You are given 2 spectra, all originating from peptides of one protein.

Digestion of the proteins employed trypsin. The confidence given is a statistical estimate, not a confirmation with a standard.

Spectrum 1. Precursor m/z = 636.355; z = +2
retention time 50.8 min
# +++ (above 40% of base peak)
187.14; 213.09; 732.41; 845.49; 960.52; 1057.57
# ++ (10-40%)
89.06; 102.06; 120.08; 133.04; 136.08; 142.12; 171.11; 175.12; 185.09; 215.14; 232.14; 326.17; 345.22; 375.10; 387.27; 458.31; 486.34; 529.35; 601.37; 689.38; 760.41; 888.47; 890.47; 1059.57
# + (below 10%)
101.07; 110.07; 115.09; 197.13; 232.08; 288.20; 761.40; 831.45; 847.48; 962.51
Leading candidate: ITPDIMDVVLR
Confidence: 99%
Ion assignments:
mz,ion
175.12,y1
185.09,int(PD-CO)
187.14,a2
197.13,b2-H2O
213.09,int(PD)
215.14,b2
288.20,y2
326.17,int(PDI)
387.27,y3
486.34,y4
601.37,y5
732.41,y6
845.49,y7
960.52,y8
1057.57,y9

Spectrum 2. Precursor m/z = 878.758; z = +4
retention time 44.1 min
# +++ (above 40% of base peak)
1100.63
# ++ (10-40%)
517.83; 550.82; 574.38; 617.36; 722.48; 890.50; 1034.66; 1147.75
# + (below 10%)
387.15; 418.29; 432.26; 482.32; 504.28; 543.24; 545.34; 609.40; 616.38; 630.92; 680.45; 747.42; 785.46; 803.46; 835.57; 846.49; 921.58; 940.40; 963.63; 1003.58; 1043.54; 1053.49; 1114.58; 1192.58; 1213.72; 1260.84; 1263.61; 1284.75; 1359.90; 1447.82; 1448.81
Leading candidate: IPLTLAIIQALLVGVQEEYYAIPLSSVLETVR
Confidence: 98%
Ion assignments:
mz,ion
387.15,int(QEE)
504.28,y4
550.82,y10^2+
609.40,b6
617.36,y5
722.48,b7
785.46,y7-H2O
803.46,y7
835.57,b8
890.50,y8
963.63,b9
1003.58,y9
1034.66,b10
1100.63,y10
1147.75,b11
1213.72,y11
1260.84,b12
1284.75,y12
1359.90,b13
1447.82,y13
1448.81,y13 isotope

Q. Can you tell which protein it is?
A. Sensor histidine kinase CheAY (cheAY, O25153, Helicobacter pylori).

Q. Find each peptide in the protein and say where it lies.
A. ITPDIMDVVLR (82-92), IPLTLAIIQALLVGVQEEYYAIPLSSVLETVR (513-544).

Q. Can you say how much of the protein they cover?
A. A total of 43 of 803 residues (5%).